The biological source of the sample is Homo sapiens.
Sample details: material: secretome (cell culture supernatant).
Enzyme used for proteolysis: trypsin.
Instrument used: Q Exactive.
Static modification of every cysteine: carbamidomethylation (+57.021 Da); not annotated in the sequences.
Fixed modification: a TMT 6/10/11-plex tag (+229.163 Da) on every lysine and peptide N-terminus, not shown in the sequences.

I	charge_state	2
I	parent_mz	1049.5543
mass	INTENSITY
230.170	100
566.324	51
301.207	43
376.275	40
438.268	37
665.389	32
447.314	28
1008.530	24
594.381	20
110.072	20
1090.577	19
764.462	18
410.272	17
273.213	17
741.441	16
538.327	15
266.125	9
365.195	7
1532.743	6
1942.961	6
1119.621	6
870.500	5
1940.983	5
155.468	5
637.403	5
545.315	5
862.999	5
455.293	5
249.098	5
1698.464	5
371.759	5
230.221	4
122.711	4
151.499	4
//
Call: AHQVVEDGYEFFAK
Conf.: secure, 99%
Calculated mass: 2097.0937 Da | Precursor mass error: +0.2 ppm | Cleavages seen: 10 of 13 | Residues the ladder does not order: E6-D7, G8-Y9, E10-F11
Peak annotations: 376.275 (y1), 447.314 (y2), 594.381 (y3), 870.500 (y5), 1090.577 (y7), 301.207 (b1), 438.268 (b2), 566.324 (b3), 665.389 (b4), 764.462 (b5), 1008.530 (b7), 273.213 (a1), 410.272 (a2), 538.327 (a3), 266.125 (int. HQ), 365.195 (int. HQV), 110.072 (immonium H), 230.170 (intact tag)